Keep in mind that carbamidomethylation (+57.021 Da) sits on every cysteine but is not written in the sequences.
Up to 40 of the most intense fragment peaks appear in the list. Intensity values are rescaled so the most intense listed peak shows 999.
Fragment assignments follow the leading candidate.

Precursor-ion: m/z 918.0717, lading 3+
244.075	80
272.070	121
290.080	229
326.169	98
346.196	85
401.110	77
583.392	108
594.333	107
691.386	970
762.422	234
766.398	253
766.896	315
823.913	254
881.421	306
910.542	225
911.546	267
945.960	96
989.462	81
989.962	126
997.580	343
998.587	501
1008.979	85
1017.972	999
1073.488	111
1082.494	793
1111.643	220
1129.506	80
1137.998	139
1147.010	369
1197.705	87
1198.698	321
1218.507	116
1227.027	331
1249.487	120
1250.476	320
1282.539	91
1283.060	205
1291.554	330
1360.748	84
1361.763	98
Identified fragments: 766.398 y13++, 823.913 y14++ +D, 881.421 y15++ +D, 945.960 y16++ +E, 989.462 y17++ +S, 1017.972 y18++ +G, 1082.494 y19++ +E, 1147.010 y20++ +E, 1227.027 y21++ +C, 1291.554 y22++ +E, 1008.979 y18-H2O++, 1073.488 y19-H2O++, 1137.998 y20-H2O++, 1218.507 y21-NH3++, 1282.539 y22-H2O++, 272.070 int EC-H2O, 290.080 int EC, 766.896 y13++ isotope, 989.962 y17++ isotope
Plausible peptides:
1. AVECEEGSEDDESLREMVELAAQR, high, 90%
PTMs: only the fixed ones | Precursor error: -1.1 ppm | Intensity explained: 53% | Cleavages seen: 10 of 23 | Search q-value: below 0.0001

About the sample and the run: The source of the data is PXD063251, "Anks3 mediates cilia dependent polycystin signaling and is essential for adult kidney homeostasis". Sample species: Mus musculus. The study asks how Anks3 mediates cilia-dependent polycystin signaling in the kidney. Anks3 was immunoprecipitated from primary kidney cell cultures of an inducible Pkd1 conditional mouse line, with (Pkd1 knockout) or without (wild type) in vitro doxycycline induction, three mice each. The Anks3 interactors and phosphorylation changes were compared by label-free proteomics. The sample: strain: Pkd1 flox/flox; Pax8rtTA; TetOCre; material: primary kidney cell culture; extract: anti-Anks3 immunoprecipitate, 75 kDa gel band. Peptides were produced with trypsin as the protease. Spectrometer: Q Exactive Plus.